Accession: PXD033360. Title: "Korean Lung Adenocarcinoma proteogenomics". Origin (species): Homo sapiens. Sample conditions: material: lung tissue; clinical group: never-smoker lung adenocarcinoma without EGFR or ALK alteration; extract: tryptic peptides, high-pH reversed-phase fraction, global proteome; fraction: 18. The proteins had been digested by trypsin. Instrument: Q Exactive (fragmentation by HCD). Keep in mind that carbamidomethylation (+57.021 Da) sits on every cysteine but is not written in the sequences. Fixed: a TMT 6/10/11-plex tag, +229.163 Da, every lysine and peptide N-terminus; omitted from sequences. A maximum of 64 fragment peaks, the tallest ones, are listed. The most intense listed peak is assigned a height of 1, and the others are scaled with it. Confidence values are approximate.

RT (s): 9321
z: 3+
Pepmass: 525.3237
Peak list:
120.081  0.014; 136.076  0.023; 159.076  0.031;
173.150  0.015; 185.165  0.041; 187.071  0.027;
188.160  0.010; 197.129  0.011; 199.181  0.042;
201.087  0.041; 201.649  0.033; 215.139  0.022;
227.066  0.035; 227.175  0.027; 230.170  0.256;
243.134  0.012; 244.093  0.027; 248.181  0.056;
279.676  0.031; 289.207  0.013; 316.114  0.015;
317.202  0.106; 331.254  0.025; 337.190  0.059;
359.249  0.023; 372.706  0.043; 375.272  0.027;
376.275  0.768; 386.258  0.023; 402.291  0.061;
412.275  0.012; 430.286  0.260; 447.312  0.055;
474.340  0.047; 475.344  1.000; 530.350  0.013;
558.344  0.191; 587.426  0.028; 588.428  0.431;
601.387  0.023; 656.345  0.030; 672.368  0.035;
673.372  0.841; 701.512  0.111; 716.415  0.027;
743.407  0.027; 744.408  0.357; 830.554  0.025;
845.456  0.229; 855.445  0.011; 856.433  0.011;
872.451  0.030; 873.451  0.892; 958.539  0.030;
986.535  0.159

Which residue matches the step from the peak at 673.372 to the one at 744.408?
The separation is 71.036, consistent with alanine (A) at residue mass 71.037.

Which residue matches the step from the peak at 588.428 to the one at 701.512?
Difference 113.084, in line with leucine or isoleucine (L/I) (residue mass 113.084).

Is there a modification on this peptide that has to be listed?
No, nothing to report.

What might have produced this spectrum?
SIQDAELLVK [0.99]

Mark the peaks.
DA-CO internal = 159.076, DA internal = 187.071, LL-CO internal = 199.181, AE internal = 201.087, EL-CO internal = 215.139, LL internal = 227.175, whole tag = 230.170, EL internal = 243.134, QD internal = 244.093, a1 = 289.207, DAE internal = 316.114, b1 = 317.202, y1-NH3 = 359.249, y1 = 376.275, a2 = 402.291, b2-H2O = 412.275, b2 = 430.286, y2 = 475.344, a3 = 530.350, b3 = 558.344, y3 = 588.428, b4-NH3 = 656.345, b4 = 673.372, y4 = 701.512, a5 = 716.415, b5 = 744.408, y5 = 830.554, a6 = 845.456, b6-H2O = 855.445, b6 = 873.451, a7 = 958.539, b7 = 986.535